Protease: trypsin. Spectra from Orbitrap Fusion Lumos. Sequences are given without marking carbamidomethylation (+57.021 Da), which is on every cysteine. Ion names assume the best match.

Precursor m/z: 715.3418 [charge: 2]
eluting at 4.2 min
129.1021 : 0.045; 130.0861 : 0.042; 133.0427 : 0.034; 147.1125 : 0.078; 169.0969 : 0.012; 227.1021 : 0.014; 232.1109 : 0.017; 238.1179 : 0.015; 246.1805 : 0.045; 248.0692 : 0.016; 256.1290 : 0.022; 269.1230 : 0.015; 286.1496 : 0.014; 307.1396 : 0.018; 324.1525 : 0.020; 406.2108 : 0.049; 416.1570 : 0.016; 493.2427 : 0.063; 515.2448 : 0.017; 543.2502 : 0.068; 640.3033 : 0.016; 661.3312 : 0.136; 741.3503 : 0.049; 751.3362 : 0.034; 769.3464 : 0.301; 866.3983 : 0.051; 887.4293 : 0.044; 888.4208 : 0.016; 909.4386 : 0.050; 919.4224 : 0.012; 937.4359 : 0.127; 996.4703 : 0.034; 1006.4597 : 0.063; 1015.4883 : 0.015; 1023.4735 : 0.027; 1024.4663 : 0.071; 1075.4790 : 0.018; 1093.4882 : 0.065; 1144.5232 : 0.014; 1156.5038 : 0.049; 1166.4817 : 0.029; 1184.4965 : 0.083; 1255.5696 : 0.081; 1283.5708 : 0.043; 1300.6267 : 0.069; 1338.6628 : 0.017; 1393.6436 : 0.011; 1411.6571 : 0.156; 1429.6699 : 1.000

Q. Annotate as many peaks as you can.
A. 129.1021: y1-18, 130.0861: y1-17, 133.0427: immonium C(cam), 147.1125: y1, 169.0969: internal AP, 227.1021: internal PE, 238.1179: internal PAS-18, 246.1805: y2, 248.0692: internal SC, 256.1290: internal PAS, 269.1230: b2-17, 286.1496: b2, 324.1525: internal PEP, 406.2108: y3, 416.1570: internal PASC, 493.2427: y4, 543.2502: b5, 640.3033: b6, 661.3312: y6, 741.3503: a7, 751.3362: b7-18, 769.3464: b7, 866.3983: b8, 887.4293: y8, 909.4386: a9, 919.4224: b9-18, 937.4359: b9, 996.4703: a10, 1006.4597: b10-18, 1015.4883: y10, 1024.4663: b10, 1144.5232: y11, 1156.5038: a11, 1166.4817: b11-18, 1184.4965: b11, 1255.5696: a12, 1283.5708: b12, 1300.6267: y12, 1429.6699: prec

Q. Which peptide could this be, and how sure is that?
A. EREGAPEPASCVK
Match probability: 99%
Other candidates: nothing close

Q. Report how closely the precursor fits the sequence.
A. That is an error of +1.6 ppm, since the calculated m/z is 715.3406.